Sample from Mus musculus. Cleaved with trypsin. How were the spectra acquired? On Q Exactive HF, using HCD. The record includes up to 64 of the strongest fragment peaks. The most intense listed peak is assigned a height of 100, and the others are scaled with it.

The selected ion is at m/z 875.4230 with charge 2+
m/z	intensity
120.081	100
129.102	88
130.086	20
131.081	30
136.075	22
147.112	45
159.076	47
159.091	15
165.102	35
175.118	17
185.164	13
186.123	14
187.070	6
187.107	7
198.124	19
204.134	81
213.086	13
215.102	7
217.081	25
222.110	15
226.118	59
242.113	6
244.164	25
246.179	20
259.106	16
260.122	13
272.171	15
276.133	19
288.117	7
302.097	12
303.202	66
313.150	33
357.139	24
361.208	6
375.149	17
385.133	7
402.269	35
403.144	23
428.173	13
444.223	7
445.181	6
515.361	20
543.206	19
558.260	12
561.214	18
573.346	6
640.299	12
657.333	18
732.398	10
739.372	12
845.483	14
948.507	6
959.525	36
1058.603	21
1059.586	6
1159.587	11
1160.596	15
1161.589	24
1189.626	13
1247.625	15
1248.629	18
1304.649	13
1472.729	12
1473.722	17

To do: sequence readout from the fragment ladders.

The precursor, m/z 875.4230 with charge state 2+, has neutral mass 1748.831 Da.

y series, C-terminal end first, starting from the mass of water plus a proton (19.018):
y1 147.112: +128.094 = K
y2 204.134: +57.022 = G
y3 303.202: +99.068 = V
y4 402.269: +99.067 = V
y? 845.483: +443.214 = residues left unassigned
y? 959.525: +114.042 = N
y? 1058.603: +99.078 = V
y? 1189.626: +131.023 = M
y? 1304.649: +115.023 = D
Spacing between the final y ion and MH+: 445.19 = residues left unassigned

b ladder, read from the N-terminal end, beginning with a proton (1.007):
b2 159.076: +158.069 = possibly A + S, or G + T (order not shown)
b3 260.122: +101.046 = T
b4 375.149: +115.027 = D
b? 561.214: +186.065 = possibly W, or A + D, or E + G (order not shown)

b 375.149 plus y 1304.649 differs from the neutral mass plus two protons by 71.05 = A

That gives (158.069 Da)TDADMVN(443.214 Da)VVGK; these steps do not settle the rest.

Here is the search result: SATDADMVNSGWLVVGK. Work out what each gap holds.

158.069: SA, 158.069 by calculation
443.214: SGWL, 443.217 by calculation
Calculated mass 1748.840 Da; observed 1748.831 Da.

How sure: 0.99
Fragment ions: {"y1+": 147.112, "y2+": 204.134, "y3+": 303.202, "y4+": 402.269, "y8+": 845.483, "y9+": 959.525, "y10+": 1058.603, "y11+": 1189.626, "y12+": 1304.649, "b2+": 159.076, "b3+": 260.122, "b4+": 375.149, "b6+": 561.214, "y1-H2O+": 129.102, "y1-NH3+": 130.086, "y2-H2O+": 186.123, "y2-NH3+": 187.107, "y14-H2O+": 1472.729, "b3-H2O+": 242.113, "b4-H2O+": 357.139, "b5-H2O+": 428.173, "b6-H2O+": 543.206, "a2+": 131.081, "int(DA)": 187.070, "int(TD)": 217.081, "int(ATD)": 288.117, "int(DAD)": 302.097, "int(TDAD)": 403.144, "int(SGWL)": 444.223, "int(NSGW)": 445.181, "W immonium": 159.091, "y14-H2O+ isotope": 1473.722}